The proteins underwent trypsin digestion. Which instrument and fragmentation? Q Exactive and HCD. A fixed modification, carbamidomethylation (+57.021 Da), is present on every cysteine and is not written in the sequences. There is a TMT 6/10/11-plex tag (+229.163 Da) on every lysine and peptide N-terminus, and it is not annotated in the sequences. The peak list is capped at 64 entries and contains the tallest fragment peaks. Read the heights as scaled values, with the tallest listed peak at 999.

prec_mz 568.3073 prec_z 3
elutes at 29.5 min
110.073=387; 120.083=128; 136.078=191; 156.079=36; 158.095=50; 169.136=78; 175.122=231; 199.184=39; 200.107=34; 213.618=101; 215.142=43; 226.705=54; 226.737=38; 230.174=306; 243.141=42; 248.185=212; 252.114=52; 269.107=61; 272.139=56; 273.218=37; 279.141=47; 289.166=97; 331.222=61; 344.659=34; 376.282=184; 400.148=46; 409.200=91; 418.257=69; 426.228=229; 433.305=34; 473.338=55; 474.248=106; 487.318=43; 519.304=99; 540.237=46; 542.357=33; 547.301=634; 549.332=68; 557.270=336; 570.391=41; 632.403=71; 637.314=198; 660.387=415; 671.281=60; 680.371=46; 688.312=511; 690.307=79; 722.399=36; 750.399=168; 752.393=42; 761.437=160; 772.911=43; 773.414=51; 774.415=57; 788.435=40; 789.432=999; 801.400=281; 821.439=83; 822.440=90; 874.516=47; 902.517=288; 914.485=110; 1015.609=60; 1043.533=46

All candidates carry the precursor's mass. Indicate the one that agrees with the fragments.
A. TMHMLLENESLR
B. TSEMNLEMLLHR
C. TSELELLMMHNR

Answer: C (TSELELLMMHNR). Matched b and y ions per candidate: 2 for A, 4 for B and 18 for C.

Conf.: almost certain, 99%
Ion assignments:
m/z 789.43: b5
m/z 547.30: b3
m/z 688.31: y5
m/z 660.39: b4
m/z 110.07: Imm-H
m/z 557.27: y4
m/z 230.17: tag ion
m/z 902.52: b6
m/z 801.40: y6
m/z 175.12: y1
m/z 426.23: y3
m/z 761.44: a5
m/z 914.49: y7
m/z 213.62: y3^2
m/z 519.30: a3
m/z 289.17: y2
m/z 409.20: y3-NH3
m/z 418.26: b2
m/z 269.11: int. MH
m/z 331.22: b1
m/z 671.28: y5-NH3
m/z 1015.61: b7
m/z 272.14: y2-NH3
m/z 252.11: int. HN
m/z 158.10: y1-NH3
m/z 279.14: y4^2
m/z 874.52: a6
m/z 1043.53: y8
m/z 400.15: int. MMH
m/z 215.14: int. EL-CO
m/z 243.14: int. EL
m/z 344.66: y5^2